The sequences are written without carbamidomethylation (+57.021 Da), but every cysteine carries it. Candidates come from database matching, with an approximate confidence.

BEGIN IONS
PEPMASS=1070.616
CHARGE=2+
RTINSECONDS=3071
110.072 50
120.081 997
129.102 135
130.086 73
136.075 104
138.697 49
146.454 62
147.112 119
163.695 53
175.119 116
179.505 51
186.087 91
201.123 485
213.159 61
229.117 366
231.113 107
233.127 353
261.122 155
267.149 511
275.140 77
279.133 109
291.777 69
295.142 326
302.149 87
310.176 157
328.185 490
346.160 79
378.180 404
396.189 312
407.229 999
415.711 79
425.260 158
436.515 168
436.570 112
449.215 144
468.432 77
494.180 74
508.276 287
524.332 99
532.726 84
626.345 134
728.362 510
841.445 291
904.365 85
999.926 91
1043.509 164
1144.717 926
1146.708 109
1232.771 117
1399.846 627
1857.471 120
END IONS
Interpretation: DIVINANPASPPLSLLVLHR with an M+1 precursor 90%
Modifications: none | Chemical formula: C97H163N27O27 | Calculated mass: 2138.2212 Da | Intensity explained: 31% | Bonds covered: 8 of 19 | From protein: Aminoacyl tRNA synthase complex-interacting multifunctional protein 2 (AIMP2, Q13155) | Position in protein: 121-140 | Protein's organism: Homo sapiens | Precursor neutral mass: 2139.217 Da (M+1 peak)
Peak labels: 175.119 y1, 425.260 y3, 524.332 y4, 1144.717 y10, 1399.846 y13, 229.117 b2, 328.185 b3, 626.345 b6, 310.176 b3-H2O, 201.123 a2, 110.072 immonium H

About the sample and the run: This sample is of Homo sapiens origin. Peptides were produced with trypsin as the protease. The technique used to fragment the peptides was HCD.